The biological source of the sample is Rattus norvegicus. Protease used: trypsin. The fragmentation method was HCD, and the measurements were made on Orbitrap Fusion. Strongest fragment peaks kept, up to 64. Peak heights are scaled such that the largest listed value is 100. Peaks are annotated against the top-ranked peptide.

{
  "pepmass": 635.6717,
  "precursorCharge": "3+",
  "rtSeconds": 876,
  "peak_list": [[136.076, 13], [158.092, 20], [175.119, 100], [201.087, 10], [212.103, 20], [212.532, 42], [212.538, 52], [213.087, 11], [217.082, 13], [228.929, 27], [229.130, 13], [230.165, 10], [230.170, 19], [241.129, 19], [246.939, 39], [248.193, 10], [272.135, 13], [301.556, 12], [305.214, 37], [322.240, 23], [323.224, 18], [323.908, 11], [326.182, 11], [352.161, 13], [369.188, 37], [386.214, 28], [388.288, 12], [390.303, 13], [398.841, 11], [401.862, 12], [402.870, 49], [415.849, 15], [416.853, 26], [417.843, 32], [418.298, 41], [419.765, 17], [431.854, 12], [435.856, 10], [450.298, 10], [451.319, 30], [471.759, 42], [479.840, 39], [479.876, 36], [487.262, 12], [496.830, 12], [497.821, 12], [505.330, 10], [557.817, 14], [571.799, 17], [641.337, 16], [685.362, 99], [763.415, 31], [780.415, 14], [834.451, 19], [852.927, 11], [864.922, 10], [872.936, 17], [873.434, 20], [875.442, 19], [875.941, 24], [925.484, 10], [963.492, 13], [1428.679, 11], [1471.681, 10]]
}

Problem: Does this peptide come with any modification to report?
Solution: Yes. Modification entry: a TMTpro tag on the N-terminus.

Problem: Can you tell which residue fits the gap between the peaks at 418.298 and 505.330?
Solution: The interval measures 87.032 and matches serine (S), residue mass 87.032.

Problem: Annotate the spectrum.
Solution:
175.12	y1 +R
386.21	y3 +PN
487.26	y4 +T
685.36	y6 +PT
471.76	y8++ +TR
571.80	y10++ +AE
418.30	b1 +[TMTpro]-L
505.33	b2 +S
763.42	b4 +EE
834.45	b5 +A
963.49	b6 +E
158.09	y1-NH3
272.14	y2-NH3
369.19	y3-NH3
925.48	y8-NH3
390.30	a1
305.21	cleaved tag

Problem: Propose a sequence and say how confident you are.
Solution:
1. [TMTpro]-LSEEAETRPTTPNR: 99%

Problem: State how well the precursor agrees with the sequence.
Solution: The error is +0.5 ppm, given a calculated m/z of 635.6714.

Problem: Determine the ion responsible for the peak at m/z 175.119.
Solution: The peak at m/z 175.119 is the ion y1, which here means the last residue (R), charge 1+.